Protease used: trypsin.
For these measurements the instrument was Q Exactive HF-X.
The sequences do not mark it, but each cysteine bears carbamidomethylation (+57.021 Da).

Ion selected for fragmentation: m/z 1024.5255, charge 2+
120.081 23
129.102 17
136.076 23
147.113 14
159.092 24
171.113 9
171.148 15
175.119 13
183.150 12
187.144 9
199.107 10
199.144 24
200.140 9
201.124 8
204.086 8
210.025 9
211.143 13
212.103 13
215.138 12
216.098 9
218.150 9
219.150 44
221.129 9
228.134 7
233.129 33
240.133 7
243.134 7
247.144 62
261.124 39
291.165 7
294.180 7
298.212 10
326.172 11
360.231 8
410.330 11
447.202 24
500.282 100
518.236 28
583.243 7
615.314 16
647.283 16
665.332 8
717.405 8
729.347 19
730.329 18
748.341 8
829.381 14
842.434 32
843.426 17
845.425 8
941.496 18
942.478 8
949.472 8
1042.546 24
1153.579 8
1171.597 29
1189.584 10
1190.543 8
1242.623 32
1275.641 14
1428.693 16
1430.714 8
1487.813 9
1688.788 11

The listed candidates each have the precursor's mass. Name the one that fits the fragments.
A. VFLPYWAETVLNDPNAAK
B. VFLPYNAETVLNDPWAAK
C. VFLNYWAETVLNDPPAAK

Option A. A count of matched b and y ions gives 13 for A, 5 for B and 4 for C.

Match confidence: 99%
Fragment matches:
- y1, 147.113
- y2, 218.150
- y5, 500.282
- y6, 615.314
- y7, 729.347
- y8, 842.434
- y9, 941.496
- y10, 1042.546
- y11, 1171.597
- y12, 1242.623
- y13, 1428.693
- b2, 247.144
- b3, 360.231
- y1-18, 129.102
- y2-18, 200.140
- y2-17, 201.124
- y11-18, 1153.579
- a2, 219.150
- int LP-28, 183.150
- int LP, 211.143
- int PN, 212.103
- int LN, 228.134
- int PY-28, 233.129
- int PY, 261.124
- int PYW, 447.202
- int PYWA, 518.236
- int PYWAE, 647.283
- immonium F, 120.081
- immonium Y, 136.076
- immonium W, 159.092